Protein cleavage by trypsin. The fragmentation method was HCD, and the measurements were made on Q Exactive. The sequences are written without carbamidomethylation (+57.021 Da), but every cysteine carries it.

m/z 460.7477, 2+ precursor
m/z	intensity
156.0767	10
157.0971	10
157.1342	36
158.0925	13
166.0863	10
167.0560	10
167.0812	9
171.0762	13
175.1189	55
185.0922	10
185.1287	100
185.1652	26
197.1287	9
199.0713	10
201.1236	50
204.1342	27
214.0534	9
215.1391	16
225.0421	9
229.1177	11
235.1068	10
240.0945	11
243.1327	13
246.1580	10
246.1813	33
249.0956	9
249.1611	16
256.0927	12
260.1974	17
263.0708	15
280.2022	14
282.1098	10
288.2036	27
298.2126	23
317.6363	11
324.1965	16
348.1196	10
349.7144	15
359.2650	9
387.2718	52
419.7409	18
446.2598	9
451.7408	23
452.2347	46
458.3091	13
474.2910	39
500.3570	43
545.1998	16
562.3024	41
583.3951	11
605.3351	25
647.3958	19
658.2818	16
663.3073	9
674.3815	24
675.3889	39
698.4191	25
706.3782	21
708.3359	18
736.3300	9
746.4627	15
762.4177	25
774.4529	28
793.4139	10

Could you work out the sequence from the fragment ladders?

A neutral mass of 919.481 Da follows from the precursor at m/z 460.7477 with charge 2+.

Reading the y ions from the C-terminus, with water plus a proton (19.018) as the start:
y1 175.1189: +156.1011 = R
y2 288.2036: +113.0847 = L/I
y3 387.2718: +99.0682 = V
y4 500.3570: +113.0852 = L/I
y5 647.3958: +147.0388 = M(+15.99)
y6 762.4177: +115.0219 = D
Last y ion to whole peptide (MH+): 158.07 = possibly A + S, or G + T

That gives <gap 158.07>DM(+15.99)LVLR; these steps do not settle the rest. Any L could be I.

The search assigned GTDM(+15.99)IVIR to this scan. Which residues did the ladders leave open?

158.07 = GT (calculated 158.069)
The peptide's calculated mass is 919.480 Da.

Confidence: secure
Ion assignments: 175.1189 [y1], 387.2718 [y3], 452.2347 [precursor-NH3²⁺], 500.3570 [y4], 288.2036 [y2], 762.4177 [y6], 698.4191 [y6-CH4SO], 451.7408 [precursor-H2O²⁺], 647.3958 [y5], 324.1965 [y5²⁺], 158.0925 [y1-NH3], 256.0927 [b3-H2O], 583.3951 [y5-CH4SO]
Likely interfering peptide: QSTMDLVK, 2+, precursor 461.24. Ions: 246.1813 [y2], 359.2650 [y3], 474.2910 [y4], 605.3351 [y5], 706.3782 [y6], 793.4139 [y7]